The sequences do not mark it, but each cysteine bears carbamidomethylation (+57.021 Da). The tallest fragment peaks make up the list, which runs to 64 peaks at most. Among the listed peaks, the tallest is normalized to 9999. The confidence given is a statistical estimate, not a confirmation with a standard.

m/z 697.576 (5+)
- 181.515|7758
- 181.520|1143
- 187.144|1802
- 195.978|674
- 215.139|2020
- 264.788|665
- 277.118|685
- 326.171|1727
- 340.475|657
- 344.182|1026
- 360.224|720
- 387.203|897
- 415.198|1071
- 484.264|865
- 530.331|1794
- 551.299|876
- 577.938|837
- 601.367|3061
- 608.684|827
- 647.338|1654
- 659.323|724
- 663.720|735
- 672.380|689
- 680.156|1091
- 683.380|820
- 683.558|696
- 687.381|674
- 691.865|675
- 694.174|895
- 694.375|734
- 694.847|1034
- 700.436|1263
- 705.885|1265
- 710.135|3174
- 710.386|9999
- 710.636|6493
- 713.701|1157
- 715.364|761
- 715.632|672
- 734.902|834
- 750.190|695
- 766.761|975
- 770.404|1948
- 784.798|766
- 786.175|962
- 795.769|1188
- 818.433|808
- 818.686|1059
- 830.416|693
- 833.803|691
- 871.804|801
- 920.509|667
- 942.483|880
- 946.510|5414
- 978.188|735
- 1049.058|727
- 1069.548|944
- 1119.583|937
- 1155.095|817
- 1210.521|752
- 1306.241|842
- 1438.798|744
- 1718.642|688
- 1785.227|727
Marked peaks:
360.224	y4
530.331	y6 +AV
601.367	y7 +A
700.436	y8 +V
672.380	y14^2
946.510	y28^3
215.139	b2 +LT
344.182	b3 +E
647.338	b6 +FGV
326.171	b3-H2O
187.144	a2
694.174	p-NH3^5
694.375	p-NH3^5 isotope
Sequences that fit: {"LTEFGVPGADLSGIHYLRDVKDAESLVAAVAAAK": 0.60, "something unlisted": 0.40}
Observed mass: 3482.844 Da

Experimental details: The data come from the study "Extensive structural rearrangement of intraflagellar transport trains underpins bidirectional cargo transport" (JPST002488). Organism(s): Chlamydomonas reinhardtii. The sample: strain: CC-4422 (dhc1b-3, mt+); genotype: dhc1b-3 temperature-sensitive dynein-2 heavy chain mutant; material: cilia; treatment: 34 °C for 10 hours, in situ DSSO cross-linking; medium: Tris-acetate-phosphate (TAP); extract: DSSO cross-linked peptides, size exclusion chromatography fraction; fraction: SEC B2. The peptides come from proteins digested with trypsin. Data were collected on Orbitrap Eclipse.